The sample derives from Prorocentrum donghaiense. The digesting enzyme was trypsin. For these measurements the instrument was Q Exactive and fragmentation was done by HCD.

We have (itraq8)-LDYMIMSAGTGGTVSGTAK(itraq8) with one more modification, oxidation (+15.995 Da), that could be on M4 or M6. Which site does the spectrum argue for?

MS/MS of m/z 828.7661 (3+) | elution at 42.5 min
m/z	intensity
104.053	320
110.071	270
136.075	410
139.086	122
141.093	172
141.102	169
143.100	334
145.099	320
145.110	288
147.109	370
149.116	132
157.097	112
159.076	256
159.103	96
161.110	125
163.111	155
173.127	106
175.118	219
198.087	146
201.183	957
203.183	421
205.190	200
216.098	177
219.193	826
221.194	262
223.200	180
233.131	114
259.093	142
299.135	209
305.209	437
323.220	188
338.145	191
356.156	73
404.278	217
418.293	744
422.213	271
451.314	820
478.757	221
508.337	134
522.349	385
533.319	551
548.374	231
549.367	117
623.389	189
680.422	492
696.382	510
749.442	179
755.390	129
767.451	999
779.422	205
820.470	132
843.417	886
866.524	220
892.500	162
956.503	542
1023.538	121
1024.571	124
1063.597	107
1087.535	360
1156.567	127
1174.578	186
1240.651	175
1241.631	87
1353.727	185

Position of the modification: M4. Written out: (itraq8)-LDYM(ox)IMSAGTGGTVSGTAK(itraq8). The assignment to M4 agrees with b(4) at 843.417 and b(5) at 956.503, while the assignment to M6 does not.

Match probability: 99%
Fragment annotation:
- 451.314: y(1)
- 522.349: y(2)
- 623.389: y(3)
- 680.422: y(4)
- 767.451: y(5)
- 866.524: y(6)
- 1024.571: y(8)
- 418.293: b(1)
- 533.319: b(2)
- 696.382: b(3)
- 843.417: b(4)
- 956.503: b(5)
- 1087.535: b(6)
- 1174.578: b(7)
- 749.442: y(5)-H2O
- 1063.597: y(9)-H2O
- 779.422: b(4)-CH4SO
- 892.500: b(5)-CH4SO
- 1023.538: b(6)-CH4SO
- 1156.567: b(7)-H2O
- 159.076: internal SA
- 198.087: internal SAG-H2O
- 216.098: internal SAG
- 104.053: Imm-M
- 136.075: Imm-Y
- 305.209: tag ion